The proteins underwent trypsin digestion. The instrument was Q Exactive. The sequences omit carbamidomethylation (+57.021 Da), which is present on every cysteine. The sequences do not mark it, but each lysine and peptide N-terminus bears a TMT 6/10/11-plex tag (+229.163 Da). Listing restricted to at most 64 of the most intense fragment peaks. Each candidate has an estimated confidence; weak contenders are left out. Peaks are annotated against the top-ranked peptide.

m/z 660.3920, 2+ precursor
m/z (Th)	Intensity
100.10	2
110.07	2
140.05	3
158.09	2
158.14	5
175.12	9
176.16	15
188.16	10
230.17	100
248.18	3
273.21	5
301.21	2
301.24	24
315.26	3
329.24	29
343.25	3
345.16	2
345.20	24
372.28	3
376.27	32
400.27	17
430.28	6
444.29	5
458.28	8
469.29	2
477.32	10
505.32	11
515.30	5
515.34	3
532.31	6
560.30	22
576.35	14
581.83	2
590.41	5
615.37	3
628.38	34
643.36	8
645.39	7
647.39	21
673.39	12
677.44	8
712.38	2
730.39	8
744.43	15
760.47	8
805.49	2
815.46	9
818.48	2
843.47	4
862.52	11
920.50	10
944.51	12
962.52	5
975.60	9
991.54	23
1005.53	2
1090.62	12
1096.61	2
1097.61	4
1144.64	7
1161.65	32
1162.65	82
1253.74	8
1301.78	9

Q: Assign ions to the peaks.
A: 230.17 = whole tag; 301.24 = a1; 329.24 = b1; 345.16 = internal ACI; 372.28 = a2; 376.27 = y1; 400.27 = b2; 505.32 = y2; 532.31 = a3; 560.30 = b3; 576.35 = y3; 645.39 = a4; 647.39 = y4; 673.39 = b4; 744.43 = b5; 760.47 = y5; 815.46 = b6; 920.50 = y6; 944.51 = b7; 991.54 = y7

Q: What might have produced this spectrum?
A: VACIAAEK
Est. probability: 99%
Could also be: -

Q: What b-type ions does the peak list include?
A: b1, b2, b3, b4, b5, b6 and b7.

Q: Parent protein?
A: Peripheral plasma membrane protein CASK (NEMVEDRAFT_v1g209174, A7SAA1), residues 693 to 700.

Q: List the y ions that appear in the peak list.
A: y1, y2, y3, y4, y5, y6 and y7.

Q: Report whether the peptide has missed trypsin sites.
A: No missed sites.